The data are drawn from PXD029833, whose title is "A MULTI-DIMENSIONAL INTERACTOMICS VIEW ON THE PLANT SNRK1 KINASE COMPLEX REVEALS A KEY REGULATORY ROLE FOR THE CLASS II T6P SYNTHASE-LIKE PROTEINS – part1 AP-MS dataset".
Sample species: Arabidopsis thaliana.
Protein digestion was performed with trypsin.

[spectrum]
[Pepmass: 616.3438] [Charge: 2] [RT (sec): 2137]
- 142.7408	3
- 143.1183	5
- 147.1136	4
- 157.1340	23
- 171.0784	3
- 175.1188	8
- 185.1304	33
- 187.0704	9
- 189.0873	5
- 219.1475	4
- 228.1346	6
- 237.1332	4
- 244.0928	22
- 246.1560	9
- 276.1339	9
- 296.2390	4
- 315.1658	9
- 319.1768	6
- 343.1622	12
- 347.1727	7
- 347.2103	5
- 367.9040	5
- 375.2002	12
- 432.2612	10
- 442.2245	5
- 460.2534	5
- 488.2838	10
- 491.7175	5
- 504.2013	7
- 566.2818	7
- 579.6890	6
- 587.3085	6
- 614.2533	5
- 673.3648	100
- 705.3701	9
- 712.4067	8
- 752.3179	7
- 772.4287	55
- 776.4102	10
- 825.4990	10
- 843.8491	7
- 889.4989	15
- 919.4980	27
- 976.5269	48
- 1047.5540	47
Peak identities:
* 175.1188 = y1 +R
* 246.1560 = y2 +A
* 375.2002 = y3 +E
* 488.2838 = y4 +L
* 673.3648 = y6 +GQ
* 772.4287 = y7 +V
* 919.4980 = y8 +F
* 976.5269 = y9 +G
* 1047.5540 = y10 +A
* 185.1304 = b2 +LA
* 460.2534 = b5 +AGF
* 157.1340 = a2
* 432.2612 = a5
* 276.1339 = AGF internal
* 347.1727 = AAGF internal
What it could be:
#1 LAAGFVGQLEAR, probability 99%
Modifications: none
Calculated mass: 1230.6721 Da
Mass error: +0.8 ppm
Cleavages seen: 9 of 11
Measured neutral mass: 1230.673 Da